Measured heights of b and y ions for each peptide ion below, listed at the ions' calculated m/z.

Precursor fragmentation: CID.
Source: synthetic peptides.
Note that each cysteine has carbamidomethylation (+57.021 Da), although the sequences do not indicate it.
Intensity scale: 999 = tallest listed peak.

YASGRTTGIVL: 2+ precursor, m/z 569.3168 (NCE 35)
231.170  160 = y2+,
235.108  40 = b2+,
401.276  10 = y4+,
452.267  50 = y9++,
454.235  180 = b9++,
487.785  10 = y10++,
502.324  20 = y5+,
503.769  999 = b10++,
535.262  20 = b5+,
636.310  30 = b6+,
737.358  40 = b7+,
794.379  10 = b8+,
816.494  20 = y8+,
903.526  140 = y9+,
907.463  589 = b9+,
1006.532  70 = b10+

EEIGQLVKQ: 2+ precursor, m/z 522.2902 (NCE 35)
147.076  25 = y1+,
244.166  12 = y4++,
259.092  160 = b2+,
275.171  999 = y2+,
308.195  25 = y5++,
336.706  25 = y6++,
372.177  74 = b3+,
374.240  358 = y3+,
393.248  321 = y7++,
429.198  74 = b4+,
449.256  37 = b8++,
457.769  148 = y8++,
487.324  555 = y4+,
557.257  37 = b5+,
615.382  99 = y5+,
670.341  86 = b6+,
672.404  641 = y6+,
769.409  395 = b7+,
785.488  197 = y7+,
897.504  234 = b8+

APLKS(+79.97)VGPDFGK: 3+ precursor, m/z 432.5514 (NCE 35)
147.113  45 = y1+,
169.097  91 = b2+,
282.181  272 = b3+,
310.656  91 = y6++,
338.675  23 = b6++,
351.203  182 = y3+,
360.190  45 = y7++,
367.186  68 = b7++,
410.276  114 = b4+,
415.712  136 = b8++,
466.230  45 = y4+,
473.226  114 = b9++,
507.736  114 = y9++,
546.760  45 = b10++,
563.282  250 = y5+,
564.278  999 = y10++,
575.271  45 = b11++,
577.275  23 = b5+,
612.805  318 = y11++,
620.304  136 = y6+,
719.372  23 = y7+,
733.364  45 = b7+

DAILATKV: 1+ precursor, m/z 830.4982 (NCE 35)
246.181  60 = y2+,
300.155  450 = b3+,
347.229  300 = y3+,
413.239  360 = b4+,
418.266  320 = y4+,
484.277  679 = b5+,
531.350  440 = y5+,
585.324  999 = b6+,
644.434  160 = y6+,
713.419  190 = b7+,
715.471  460 = y7+

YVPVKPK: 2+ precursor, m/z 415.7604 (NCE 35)
236.168  60 = y4++,
263.139  390 = b2+,
284.694  589 = y5++,
568.382  999 = y5+

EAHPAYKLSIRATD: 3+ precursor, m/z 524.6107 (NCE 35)
338.146  106 = b3+,
388.219  149 = y7++,
452.267  128 = y8++,
455.743  106 = b8++,
462.231  64 = y4+,
499.259  42 = b9++,
506.236  85 = b5+,
533.798  21 = y9++,
555.801  21 = b10++,
569.317  42 = y10++,
575.315  128 = y5+,
617.843  999 = y11++,
662.347  404 = y6+,
669.299  64 = b6+,
686.373  106 = y12++,
775.431  170 = y7+,
797.394  42 = b7+

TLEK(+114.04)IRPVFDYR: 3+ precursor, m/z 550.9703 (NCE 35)
215.139  60 = b2+,
338.182  280 = y2+,
344.182  10 = b3+,
398.703  40 = y6++,
428.256  170 = b6++,
476.782  60 = b7++,
533.296  90 = y8++,
586.320  30 = b4+,
600.278  30 = y4+,
654.365  140 = y9++,
657.364  290 = b10++,
699.404  30 = b5+,
718.886  999 = y10++,
796.399  120 = y6+,
855.505  30 = b6+

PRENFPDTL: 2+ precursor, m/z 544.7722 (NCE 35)
233.150  160 = y2+,
254.161  30 = b2+,
348.177  20 = y3+,
371.188  80 = b6++,
383.204  20 = b3+,
428.701  240 = b7++,
445.229  569 = y4+,
479.225  779 = b8++,
497.247  70 = b4+,
592.298  60 = y5+,
644.315  999 = b5+,
741.368  30 = b6+,
835.383  10 = y7+,
856.395  300 = b7+,
957.442  70 = b8+

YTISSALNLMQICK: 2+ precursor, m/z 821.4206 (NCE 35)
265.118  30 = b2+,
307.143  300 = y2+,
378.202  10 = b3+,
420.228  370 = y3+,
465.234  60 = b4+,
510.272  10 = y8++,
548.286  709 = y4+,
552.266  20 = b5+,
589.307  20 = y10++,
623.304  80 = b6+,
632.823  30 = y11++,
679.327  779 = y5+,
689.365  320 = y12++,
736.388  120 = b7+,
739.889  30 = y13++,
792.411  390 = y6+,
850.430  80 = b8+,
906.454  999 = y7+,
963.515  260 = b9+,
1019.538  779 = y8+,
1090.575  440 = y9+,
1094.555  220 = b10+,
1177.607  400 = y10+,
1222.614  260 = b11+,
1264.639  559 = y11+,
1335.698  230 = b12+,
1377.723  110 = y12+,
1478.771  70 = y13+,
1495.728  190 = b13+

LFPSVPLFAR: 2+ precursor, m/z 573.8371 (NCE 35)
261.160  285 = b2+,
443.761  86 = y8++,
517.295  57 = y9++,
544.313  200 = b5+,
603.361  599 = y5+,
702.430  57 = y6+,
789.462  57 = y7+,
886.515  999 = y8+

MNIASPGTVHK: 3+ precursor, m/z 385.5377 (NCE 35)
147.113  30 = y1+,
242.648  10 = y4++,
246.091  480 = b2+,
284.172  30 = y2+,
319.685  350 = y6++,
359.175  180 = b3+,
363.201  509 = y7++,
398.719  519 = y8++,
430.212  20 = b4+,
455.261  999 = y9++,
484.288  30 = y4+,
504.750  200 = b10++,
512.283  999 = y10++,
517.244  120 = b5+,
541.309  50 = y5+,
638.362  160 = y6+,
725.394  100 = y7+,
796.431  130 = y8+

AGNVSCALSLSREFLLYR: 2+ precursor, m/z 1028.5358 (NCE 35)
338.182  95 = y2+,
342.177  67 = b4+,
429.209  67 = b5+,
451.266  175 = y3+,
564.350  162 = y4+,
589.240  67 = b6+,
598.843  40 = y9++,
608.809  40 = b12++,
642.359  108 = y10++,
660.277  108 = b7+,
673.330  67 = b13++,
698.901  67 = y11++,
711.419  999 = y5+,
734.420  203 = y12++,
746.864  95 = b14++,
773.361  81 = b8+,
803.406  54 = b15++,
814.435  203 = y13++,
840.461  351 = y6+,
857.951  243 = y14++,
859.948  40 = b16++,
860.393  81 = b9+,
941.480  95 = b17++,
964.507  324 = y16++,
973.477  135 = b10+,
993.017  81 = y17++,
996.562  270 = y7+,
1060.509  27 = b11+,
1083.595  81 = y8+,
1196.679  67 = y9+,
1216.610  257 = b12+,
1283.711  95 = y10+,
1345.653  554 = b13+,
1396.795  40 = y11+,
1467.832  13 = y12+,
1492.721  175 = b14+,
1605.805  283 = b15+,
1718.889  270 = b16+,
1881.953  526 = b17+

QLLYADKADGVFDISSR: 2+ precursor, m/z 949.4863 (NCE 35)
349.183  83 = y3+,
355.234  42 = b3+,
462.267  458 = y4+,
577.294  83 = y5+,
589.334  42 = b5+,
597.809  166 = y11++,
690.841  83 = y13++,
704.361  83 = b6+,
724.362  291 = y6+,
772.373  166 = y14++,
818.914  83 = b15++,
823.431  125 = y7+,
828.915  291 = y15++,
832.456  83 = b7+,
862.430  83 = b16++,
880.452  999 = y8+,
885.457  291 = y16++,
903.493  166 = b8+,
995.479  416 = y9+,
1018.520  250 = b9+,
1066.516  583 = y10+,
1174.610  83 = b11+,
1194.611  541 = y11+,
1309.638  250 = y12+,
1321.679  42 = b12+,
1380.675  291 = y13+,
1436.706  208 = b13+,
1543.739  125 = y14+,
1656.823  42 = y15+